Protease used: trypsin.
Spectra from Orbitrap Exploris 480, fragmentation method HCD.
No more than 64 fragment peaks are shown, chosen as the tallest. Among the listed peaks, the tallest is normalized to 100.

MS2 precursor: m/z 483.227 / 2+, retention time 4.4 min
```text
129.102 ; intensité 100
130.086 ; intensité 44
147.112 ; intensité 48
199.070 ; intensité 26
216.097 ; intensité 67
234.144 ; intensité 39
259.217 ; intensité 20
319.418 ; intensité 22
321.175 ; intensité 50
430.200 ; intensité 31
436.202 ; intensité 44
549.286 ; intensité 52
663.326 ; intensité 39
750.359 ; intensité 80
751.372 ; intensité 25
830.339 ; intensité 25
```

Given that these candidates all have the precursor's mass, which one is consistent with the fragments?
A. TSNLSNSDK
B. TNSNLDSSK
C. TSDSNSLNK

TNSNLDSSK (B).

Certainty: almost certain
Fragment matches:
m/z 129.102: y1-H2O
m/z 750.359: y7
m/z 216.097: b2
m/z 549.286: y5
m/z 321.175: y3
m/z 147.112: y1
m/z 130.086: y1-NH3
m/z 436.202: y4
m/z 663.326: y6
m/z 234.144: y2
m/z 199.070: b2-NH3